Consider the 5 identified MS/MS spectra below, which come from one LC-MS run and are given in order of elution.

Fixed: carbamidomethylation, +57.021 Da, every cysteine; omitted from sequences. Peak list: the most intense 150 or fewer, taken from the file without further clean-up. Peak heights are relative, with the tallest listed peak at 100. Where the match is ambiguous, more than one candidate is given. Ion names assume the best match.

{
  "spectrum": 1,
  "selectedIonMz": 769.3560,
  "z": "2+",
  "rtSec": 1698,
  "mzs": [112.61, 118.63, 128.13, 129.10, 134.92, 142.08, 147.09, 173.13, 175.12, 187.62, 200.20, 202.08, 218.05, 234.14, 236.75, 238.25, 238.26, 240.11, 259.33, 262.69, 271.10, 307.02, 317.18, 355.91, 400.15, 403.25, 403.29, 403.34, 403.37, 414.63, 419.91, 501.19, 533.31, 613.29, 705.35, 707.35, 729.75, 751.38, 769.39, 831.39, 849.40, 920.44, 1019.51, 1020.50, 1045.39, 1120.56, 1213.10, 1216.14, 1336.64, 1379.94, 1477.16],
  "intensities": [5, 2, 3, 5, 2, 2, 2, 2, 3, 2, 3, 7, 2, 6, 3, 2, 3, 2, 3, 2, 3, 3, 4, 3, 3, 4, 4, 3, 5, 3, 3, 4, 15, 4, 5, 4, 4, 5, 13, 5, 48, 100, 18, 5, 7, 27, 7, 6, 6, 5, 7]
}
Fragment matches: 175.12 y1, 533.31 y5, 705.35 y7, 849.40 y9, 920.44 y10, 1019.51 y11, 1120.56 y12, 1336.64 y14, 202.08 b2, 831.39 y9-H2O, 271.10 b3-H2O, 400.15 b4-H2O, 501.19 b5-H2O
First choice: SNSETVAGSGDTSIGR
Estimated probability: 0.99
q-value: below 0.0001
Protein's organism: Schistosoma mansoni

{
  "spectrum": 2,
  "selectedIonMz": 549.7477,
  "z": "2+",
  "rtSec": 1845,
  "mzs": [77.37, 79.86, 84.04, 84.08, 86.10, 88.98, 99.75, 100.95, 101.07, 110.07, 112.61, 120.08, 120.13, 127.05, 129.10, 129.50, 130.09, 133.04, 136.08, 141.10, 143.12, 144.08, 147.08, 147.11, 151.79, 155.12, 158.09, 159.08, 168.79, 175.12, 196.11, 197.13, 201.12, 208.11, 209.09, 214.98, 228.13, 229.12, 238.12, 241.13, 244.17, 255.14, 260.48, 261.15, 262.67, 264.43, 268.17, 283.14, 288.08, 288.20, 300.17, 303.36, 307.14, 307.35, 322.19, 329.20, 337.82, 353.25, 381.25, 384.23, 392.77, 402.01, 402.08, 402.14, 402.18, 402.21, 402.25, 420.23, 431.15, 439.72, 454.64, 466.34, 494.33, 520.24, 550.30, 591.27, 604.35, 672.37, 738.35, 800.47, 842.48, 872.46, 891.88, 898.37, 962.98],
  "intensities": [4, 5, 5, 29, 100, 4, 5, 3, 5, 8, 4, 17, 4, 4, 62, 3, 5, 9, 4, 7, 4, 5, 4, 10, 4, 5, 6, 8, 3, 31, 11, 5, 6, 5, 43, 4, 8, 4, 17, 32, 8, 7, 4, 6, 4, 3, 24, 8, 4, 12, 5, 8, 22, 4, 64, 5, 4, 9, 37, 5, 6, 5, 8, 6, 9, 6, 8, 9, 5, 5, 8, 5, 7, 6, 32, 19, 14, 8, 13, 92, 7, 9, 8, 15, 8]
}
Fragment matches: 175.12 y1, 520.24 y4, 591.27 y5, 738.35 y6, 898.37 y7, 201.12 b2, 158.09 y1-NH3, 84.04 imm(E-H2O), 86.10 imm(L/I), 120.08 imm(F), 133.04 imm(C(cam))
First choice: ISCFATEDR
Estimated probability: 0.99
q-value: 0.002
Protein's organism: Schistosoma mansoni

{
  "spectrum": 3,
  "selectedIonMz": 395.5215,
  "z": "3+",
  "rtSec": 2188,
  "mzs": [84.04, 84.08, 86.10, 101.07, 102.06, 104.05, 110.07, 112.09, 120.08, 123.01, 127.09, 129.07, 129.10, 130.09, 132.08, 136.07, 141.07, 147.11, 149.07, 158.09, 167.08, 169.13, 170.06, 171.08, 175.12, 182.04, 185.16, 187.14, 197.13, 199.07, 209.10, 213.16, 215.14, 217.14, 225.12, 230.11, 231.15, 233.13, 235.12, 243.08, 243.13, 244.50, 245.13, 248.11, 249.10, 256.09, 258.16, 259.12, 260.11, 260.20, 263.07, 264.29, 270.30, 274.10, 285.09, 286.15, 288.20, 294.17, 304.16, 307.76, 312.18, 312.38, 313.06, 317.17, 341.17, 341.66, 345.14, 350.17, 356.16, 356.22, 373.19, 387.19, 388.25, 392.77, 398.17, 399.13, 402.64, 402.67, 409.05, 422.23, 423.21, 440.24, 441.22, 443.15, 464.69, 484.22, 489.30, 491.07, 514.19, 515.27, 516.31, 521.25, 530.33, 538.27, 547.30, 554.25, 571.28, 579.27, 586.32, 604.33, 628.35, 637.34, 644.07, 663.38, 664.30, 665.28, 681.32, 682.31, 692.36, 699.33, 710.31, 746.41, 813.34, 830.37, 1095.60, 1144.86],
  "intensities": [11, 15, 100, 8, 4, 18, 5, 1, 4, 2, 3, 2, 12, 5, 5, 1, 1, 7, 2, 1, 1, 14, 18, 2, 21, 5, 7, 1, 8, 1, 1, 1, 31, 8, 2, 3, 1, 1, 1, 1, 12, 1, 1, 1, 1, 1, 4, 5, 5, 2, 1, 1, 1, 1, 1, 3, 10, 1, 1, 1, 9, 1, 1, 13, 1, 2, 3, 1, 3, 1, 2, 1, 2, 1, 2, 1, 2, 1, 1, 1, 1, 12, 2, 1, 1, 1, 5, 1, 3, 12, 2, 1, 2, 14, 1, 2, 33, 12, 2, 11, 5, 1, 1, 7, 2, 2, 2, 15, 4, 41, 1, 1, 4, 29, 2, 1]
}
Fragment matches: 175.12 y1, 304.16 y2, 441.22 y3, 538.27 y4, 637.34 y5, 263.07 b2, 158.09 y1-NH3, 423.21 y3-H2O, 521.25 y4-NH3, 199.07 b2-CH4SO, 84.04 imm(E-H2O), 102.06 imm(E), 104.05 imm(M), 110.07 imm(H), 112.09 imm(R-NH3)
First choice: DM(+15.99)VWVPHER
Estimated probability: 0.90
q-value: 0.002
Apparently also in the isolation window: IELMQMQHR/3 at m/z 395.87, with 243.13 b2, 312.18 y2, 356.22 b3, 440.24 y3, 571.28 y4, 699.33 y5, 830.37 y6

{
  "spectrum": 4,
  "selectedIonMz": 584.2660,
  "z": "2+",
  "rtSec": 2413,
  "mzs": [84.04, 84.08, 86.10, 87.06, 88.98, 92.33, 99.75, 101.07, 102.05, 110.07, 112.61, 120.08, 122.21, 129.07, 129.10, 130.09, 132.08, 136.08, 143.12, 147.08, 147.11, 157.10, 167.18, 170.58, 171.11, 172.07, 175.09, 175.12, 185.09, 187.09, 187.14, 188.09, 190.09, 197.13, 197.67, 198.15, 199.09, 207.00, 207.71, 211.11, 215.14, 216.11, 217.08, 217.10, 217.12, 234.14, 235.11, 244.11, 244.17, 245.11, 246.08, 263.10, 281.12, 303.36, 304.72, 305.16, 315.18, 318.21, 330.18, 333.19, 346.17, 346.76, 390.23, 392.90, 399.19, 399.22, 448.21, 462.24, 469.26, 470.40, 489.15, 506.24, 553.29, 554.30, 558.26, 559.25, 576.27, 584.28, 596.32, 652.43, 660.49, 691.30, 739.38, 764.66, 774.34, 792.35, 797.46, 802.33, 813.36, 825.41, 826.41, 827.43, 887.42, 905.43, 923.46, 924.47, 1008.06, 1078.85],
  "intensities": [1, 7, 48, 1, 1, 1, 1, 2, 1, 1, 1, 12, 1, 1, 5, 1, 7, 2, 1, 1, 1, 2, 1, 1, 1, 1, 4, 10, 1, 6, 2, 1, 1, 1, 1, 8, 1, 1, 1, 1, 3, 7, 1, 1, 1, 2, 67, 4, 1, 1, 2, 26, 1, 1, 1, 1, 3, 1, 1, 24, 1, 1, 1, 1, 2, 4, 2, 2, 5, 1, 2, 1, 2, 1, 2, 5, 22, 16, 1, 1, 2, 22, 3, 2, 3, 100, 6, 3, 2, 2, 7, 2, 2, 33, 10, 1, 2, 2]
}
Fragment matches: 175.12 y1, 333.19 y3, 448.21 y4, 576.27 y5, 691.30 y6, 792.35 y7, 905.43 y8, 263.10 b2, 315.18 y3-H2O, 558.26 y5-H2O, 559.25 y5-NH3, 774.34 y7-H2O, 887.42 y8-H2O, 235.11 a2, 187.14 IT-CO internal, 197.13 IT-H2O internal, 215.14 IT internal, 217.08 TD internal, 84.04 imm(Q-NH3), 86.10 imm(L/I), 101.07 imm(Q), 120.08 imm(F)
First choice: DFITDQDGTR
Estimated probability: 0.99
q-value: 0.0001
Protein's organism: Schistosoma mansoni

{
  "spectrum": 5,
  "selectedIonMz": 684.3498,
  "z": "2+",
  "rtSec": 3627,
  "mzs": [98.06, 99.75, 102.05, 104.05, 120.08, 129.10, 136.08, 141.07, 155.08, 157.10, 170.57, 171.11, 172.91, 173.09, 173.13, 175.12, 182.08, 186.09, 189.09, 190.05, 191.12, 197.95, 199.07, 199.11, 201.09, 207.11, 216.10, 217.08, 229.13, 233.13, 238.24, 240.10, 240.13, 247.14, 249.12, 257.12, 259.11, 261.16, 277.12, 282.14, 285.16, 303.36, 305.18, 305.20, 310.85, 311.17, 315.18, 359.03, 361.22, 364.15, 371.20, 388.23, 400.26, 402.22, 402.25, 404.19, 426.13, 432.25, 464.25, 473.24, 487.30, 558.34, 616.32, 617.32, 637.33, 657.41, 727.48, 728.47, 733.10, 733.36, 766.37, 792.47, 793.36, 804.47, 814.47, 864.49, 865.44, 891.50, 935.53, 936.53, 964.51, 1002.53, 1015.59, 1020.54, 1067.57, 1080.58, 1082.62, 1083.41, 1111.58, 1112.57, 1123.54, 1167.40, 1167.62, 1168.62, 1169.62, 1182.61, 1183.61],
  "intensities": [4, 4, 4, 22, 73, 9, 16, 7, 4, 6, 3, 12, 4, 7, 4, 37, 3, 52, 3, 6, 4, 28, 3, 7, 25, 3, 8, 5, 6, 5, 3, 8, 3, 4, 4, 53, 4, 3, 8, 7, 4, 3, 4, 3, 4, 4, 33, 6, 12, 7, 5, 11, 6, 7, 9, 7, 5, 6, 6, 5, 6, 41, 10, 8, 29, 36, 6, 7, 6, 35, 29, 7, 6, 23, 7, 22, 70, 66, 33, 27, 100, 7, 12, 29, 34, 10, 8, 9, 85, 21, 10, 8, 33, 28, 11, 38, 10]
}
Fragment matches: 175.12 y1, 361.22 y3, 637.33 y5, 766.37 y6, 865.44 y7, 964.51 y8, 1111.58 y9, 1182.61 y10, 186.09 b2, 257.12 b3, 404.19 b4, 240.10 b3-NH3, 229.13 a3, 189.09 ES-CO internal, 199.07 ES-H2O internal, 217.08 ES internal, 247.14 FV internal, 249.12 EF-CO internal, 259.11 EF-H2O internal, 277.12 EF internal, 364.15 FES internal, 102.05 imm(E), 120.08 imm(F), 1112.57 y9 13C, 1183.61 y10 13C
First choice: NAAFVVEFESVR
Estimated probability: 0.95
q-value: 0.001
Protein's organism: Schistosoma mansoni

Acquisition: Species: Schistosoma mansoni. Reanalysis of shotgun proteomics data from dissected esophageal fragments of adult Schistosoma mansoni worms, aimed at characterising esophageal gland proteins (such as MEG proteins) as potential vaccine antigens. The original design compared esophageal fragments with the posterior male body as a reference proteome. Peptides were produced with trypsin as the protease. The instrument was Q Exactive HF.